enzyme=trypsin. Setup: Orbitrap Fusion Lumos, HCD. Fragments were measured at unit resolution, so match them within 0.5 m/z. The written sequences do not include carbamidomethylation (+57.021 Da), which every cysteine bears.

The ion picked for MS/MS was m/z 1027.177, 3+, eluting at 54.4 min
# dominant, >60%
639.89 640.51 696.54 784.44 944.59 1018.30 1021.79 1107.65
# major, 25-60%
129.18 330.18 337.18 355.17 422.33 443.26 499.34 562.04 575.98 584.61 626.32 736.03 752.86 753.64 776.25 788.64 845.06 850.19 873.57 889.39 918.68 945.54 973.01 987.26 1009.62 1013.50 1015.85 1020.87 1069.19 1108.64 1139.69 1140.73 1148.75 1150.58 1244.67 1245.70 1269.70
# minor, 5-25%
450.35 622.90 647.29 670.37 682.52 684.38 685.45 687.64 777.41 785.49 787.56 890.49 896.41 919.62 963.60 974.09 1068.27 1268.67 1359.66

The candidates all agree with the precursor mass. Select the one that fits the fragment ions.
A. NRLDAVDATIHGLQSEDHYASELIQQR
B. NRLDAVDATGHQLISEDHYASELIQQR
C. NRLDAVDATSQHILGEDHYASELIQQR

B. b and y ions matched in the spectrum: 16 for A, 21 for B and 13 for C.

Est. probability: 99%
Matched peaks:
  873.57 y7
  944.59 y8
  1107.65 y9
  1244.67 y10
  622.90 y10(2+)
  1359.66 y11
  788.64 y13(2+)
  845.06 y14(2+)
  1148.75 y20(2+)
  499.34 b4
  784.44 b7
  1013.50 b10
  1150.58 b11
  575.98 b11(2+)
  639.89 b12(2+)
  696.54 b13(2+)
  752.86 b14(2+)
  918.68 b17(2+)
  987.26 b18(2+)
  1268.67 b23(2+)
  687.64 b13-H2O(2+)
  787.56 b15-H2O(2+)
  785.49 b7+i
  945.54 y8+i
  1108.64 y9+i
  1245.70 y10+i